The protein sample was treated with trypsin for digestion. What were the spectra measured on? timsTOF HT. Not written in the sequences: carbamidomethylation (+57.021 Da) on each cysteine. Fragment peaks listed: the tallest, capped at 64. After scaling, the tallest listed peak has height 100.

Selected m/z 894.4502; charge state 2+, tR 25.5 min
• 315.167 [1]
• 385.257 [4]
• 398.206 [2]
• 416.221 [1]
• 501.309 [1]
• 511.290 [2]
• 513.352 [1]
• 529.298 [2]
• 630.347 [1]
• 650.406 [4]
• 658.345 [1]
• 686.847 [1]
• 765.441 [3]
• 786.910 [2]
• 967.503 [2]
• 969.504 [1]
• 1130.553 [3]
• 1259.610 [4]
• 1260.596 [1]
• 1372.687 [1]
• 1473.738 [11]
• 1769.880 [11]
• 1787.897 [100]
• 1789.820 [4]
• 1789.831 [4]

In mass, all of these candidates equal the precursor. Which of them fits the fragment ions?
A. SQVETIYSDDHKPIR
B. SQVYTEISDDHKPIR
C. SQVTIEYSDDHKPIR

C fits best. How many b and y ions match? 10 for A, 8 for B and 15 for C.

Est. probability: 99%
Assigned peaks:
385.257 y_3
513.352 y_4
650.406 y_5
765.441 y_6
967.503 y_8
1130.553 y_9
1259.610 y_10
1372.687 y_11
686.847 y_11++
1473.738 y_12
786.910 y_13++
315.167 b_3
416.221 b_4
529.298 b_5
658.345 b_6
398.206 b_4-H2O
511.290 b_5-H2O
630.347 a_6
1787.897 precursor